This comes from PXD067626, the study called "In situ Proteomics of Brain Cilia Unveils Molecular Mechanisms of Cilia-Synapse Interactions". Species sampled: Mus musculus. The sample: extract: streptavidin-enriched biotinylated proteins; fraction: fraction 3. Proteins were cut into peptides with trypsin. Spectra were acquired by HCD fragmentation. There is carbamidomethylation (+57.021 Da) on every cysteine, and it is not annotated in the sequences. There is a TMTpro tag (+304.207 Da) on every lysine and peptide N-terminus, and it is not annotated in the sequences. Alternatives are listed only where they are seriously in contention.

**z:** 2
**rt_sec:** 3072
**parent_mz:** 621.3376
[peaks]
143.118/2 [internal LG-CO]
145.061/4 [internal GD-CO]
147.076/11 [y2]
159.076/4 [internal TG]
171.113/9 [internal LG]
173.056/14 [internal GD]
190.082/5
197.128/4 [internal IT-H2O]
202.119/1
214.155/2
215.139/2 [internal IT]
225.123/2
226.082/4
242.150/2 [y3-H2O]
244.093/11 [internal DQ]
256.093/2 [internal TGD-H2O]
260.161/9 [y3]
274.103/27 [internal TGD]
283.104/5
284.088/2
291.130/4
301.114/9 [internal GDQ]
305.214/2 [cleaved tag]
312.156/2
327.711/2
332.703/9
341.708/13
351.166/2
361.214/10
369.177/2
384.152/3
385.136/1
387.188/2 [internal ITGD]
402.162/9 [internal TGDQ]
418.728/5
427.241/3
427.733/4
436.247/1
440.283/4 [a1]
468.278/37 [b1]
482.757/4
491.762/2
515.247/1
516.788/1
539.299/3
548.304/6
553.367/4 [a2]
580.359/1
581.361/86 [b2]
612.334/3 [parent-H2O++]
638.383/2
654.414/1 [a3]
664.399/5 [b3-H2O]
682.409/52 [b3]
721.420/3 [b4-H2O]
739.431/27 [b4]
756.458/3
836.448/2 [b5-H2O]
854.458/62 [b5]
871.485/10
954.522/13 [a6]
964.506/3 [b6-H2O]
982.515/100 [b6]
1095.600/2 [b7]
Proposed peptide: YITGDQLGA
Assignment confidence: 0.99
Modifications: only the fixed ones
Theoretical neutral mass: 1240.6624 Da
Mass error: -1.4 ppm
Source protein: Gamma-enolase (Eno2, P17183)
Position in protein: 270-278
Neutral mass: 1240.661 Da
Order taken from the database: G8-A9